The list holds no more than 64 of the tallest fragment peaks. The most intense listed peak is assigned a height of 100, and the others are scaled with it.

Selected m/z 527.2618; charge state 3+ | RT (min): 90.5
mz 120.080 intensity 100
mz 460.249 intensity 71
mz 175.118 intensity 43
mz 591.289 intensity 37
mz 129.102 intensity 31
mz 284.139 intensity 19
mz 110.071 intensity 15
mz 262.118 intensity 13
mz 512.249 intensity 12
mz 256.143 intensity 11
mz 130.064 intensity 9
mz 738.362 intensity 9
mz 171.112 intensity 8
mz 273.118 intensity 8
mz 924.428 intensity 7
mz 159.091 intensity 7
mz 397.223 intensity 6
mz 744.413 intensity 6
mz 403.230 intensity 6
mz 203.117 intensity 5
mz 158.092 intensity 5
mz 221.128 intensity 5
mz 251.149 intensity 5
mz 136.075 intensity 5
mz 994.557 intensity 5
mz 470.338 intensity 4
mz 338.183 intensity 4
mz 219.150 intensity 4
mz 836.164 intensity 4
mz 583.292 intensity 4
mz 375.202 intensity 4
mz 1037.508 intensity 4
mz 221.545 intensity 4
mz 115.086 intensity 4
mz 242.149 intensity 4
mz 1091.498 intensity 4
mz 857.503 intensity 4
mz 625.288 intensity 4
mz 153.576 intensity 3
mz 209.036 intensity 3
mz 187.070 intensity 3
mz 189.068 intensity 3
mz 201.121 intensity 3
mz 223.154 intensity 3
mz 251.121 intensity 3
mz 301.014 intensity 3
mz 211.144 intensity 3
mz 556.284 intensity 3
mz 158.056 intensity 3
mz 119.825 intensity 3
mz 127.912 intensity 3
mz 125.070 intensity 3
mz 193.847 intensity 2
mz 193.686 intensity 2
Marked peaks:
| m/z | ion |
|---|---|
| 175.12 | y1 +R |
| 403.23 | y3 +LD |
| 460.25 | y4 +G |
| 591.29 | y5 +M |
| 738.36 | y6 +F |
| 924.43 | y8 +DA |
| 1037.51 | y9 +L |
| 158.09 | y1-NH3 |
| 273.12 | y2-NH3 |
| 171.11 | internal GL |
| 187.07 | internal DA |
| 189.07 | internal MG |
| 256.14 | internal PW-CO |
| 284.14 | internal PW |
| 397.22 | internal PWL |
| 512.25 | internal PWLD |
| 120.08 | immonium F |
| 159.09 | immonium W |
Shortlist:
* MKPWLDAFMGLDR | confident
Calculated mass: 1578.7687 Da
Bond coverage: 7 of 12
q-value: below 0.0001
From protein: DUF3501 domain-containing protein (NITMOv2_4339, A0A0K2GIE2)
Neutral mass: 1578.764 Da
Order not shown by the fragments: M1-W4, D6-A7, L11-D12
Apparently also in the isolation window: FNIQLDPTFVESHIHLGVLHYR, 5+, precursor 527.88. Ions: b2 262.12, y2 338.18, b3 375.20, y6 744.41, y7 857.50, y8 994.56

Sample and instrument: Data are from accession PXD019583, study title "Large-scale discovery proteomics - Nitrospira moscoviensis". This sample is of Nitrospira moscoviensis origin. Enzyme used for proteolysis: trypsin. Recorded on Q Exactive.